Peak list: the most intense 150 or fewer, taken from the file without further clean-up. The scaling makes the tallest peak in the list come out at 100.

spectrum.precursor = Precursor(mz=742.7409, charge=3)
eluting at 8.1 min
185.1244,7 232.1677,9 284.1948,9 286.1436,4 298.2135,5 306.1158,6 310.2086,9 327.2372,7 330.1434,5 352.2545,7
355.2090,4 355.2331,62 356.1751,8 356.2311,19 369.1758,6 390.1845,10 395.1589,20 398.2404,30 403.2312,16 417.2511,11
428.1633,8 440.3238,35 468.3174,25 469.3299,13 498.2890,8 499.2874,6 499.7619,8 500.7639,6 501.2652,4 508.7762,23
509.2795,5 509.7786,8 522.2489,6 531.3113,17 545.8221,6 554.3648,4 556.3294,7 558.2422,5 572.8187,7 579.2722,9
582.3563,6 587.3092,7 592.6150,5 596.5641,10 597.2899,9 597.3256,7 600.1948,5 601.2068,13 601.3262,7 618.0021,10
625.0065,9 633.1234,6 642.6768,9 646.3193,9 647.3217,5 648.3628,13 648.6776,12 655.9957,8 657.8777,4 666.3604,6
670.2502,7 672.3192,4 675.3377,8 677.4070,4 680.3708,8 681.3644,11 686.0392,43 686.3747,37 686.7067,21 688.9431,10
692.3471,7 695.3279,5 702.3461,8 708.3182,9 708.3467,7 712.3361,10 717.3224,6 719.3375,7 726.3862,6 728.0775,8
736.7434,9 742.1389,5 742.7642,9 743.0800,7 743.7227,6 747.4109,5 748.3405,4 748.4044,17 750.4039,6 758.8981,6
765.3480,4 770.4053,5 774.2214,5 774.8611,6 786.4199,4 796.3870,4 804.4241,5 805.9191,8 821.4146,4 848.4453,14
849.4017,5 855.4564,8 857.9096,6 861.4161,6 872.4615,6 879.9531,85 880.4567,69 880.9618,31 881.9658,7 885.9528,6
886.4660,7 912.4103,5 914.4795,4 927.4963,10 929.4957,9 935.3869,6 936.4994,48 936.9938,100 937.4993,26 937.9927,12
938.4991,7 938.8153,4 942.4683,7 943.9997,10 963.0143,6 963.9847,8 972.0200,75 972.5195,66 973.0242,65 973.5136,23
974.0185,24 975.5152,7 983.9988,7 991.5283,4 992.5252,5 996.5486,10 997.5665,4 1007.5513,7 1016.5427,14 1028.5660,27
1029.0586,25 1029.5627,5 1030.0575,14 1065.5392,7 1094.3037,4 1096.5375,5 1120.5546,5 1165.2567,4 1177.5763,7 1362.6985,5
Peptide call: GIIAINQDSLGKPATTFTPPGK
How sure: 0.99
Molecular formula: C100H164N26O31
Explained intensity: 57%
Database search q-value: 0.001
Source protein: Alpha-galactosidase (CHGG_10627, Q2GN27)
Species: Chaetomium globosum
Observed mass: 2225.201 Da
Residues the ladder does not order: G1-I2, D8-S9, P13-A14, T16-T18, P19-K22
Assigned peaks: 284.1948 is b3, 298.2135 is internal IIA, 327.2372 is a4, 355.2331 is b4, 398.2404 is y4, 440.3238 is a5, 468.3174 is b5, 499.7619 is y10-H2O(2+), 508.7762 is y10(2+), 509.2795 is y10(2+)+i, 554.3648 is a6, 572.8187 is y11(2+), 582.3563 is b6, 597.3256 is b12-NH3(2+), 601.3262 is y12(2+), 657.8777 is y13(2+), 681.3644 is b14-NH3(2+), 686.0392 is y20(3+), 686.3747 is y20(3+)+i, 686.7067 is y20(3+)+2i, 736.7434 is parent-H2O(3+), 747.4109 is y7, 750.4039 is y15-NH3(2+), 758.8981 is y15(2+), 848.4453 is y8, 855.4564 is b17-H2O(2+), 879.9531 is y17(2+), 880.4567 is y17(2+)+i, 880.9618 is y17(2+)+2i, 927.4963 is y18-H2O(2+), 936.4994 is y18(2+), 936.9938 is y18(2+)+i, 937.4993 is y18(2+)+2i, 937.9927 is y18(2+)+3i, 963.0143 is y19-H2O(2+), 972.0200 is y19(2+), 972.5195 is y19(2+)+i, 973.0242 is y19(2+)+2i, 1007.5513 is b10-H2O, 1016.5427 is y10, 1028.5660 is y20(2+), 1029.0586 is y20(2+)+i, 1029.5627 is y20(2+)+2i, 1065.5392 is b11-NH3

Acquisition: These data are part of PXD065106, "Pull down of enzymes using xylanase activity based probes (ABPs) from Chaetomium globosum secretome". Species of origin: Chaetomium globosum. Secretome reacted with probe 3-Bio or DMSO, acetone precipitated, captured on streptavidin magnetic beads, washed, trypsin digested on beads, EvoTip, timsTOF HT LC-MS/MS. Sample details: material: secretome; medium: Mandels medium with 10 g/L arabinoxylan; extract: streptavidin bead pull-down, tryptic digest. The proteins underwent trypsin digestion. The instrument in this experiment was timsTOF HT.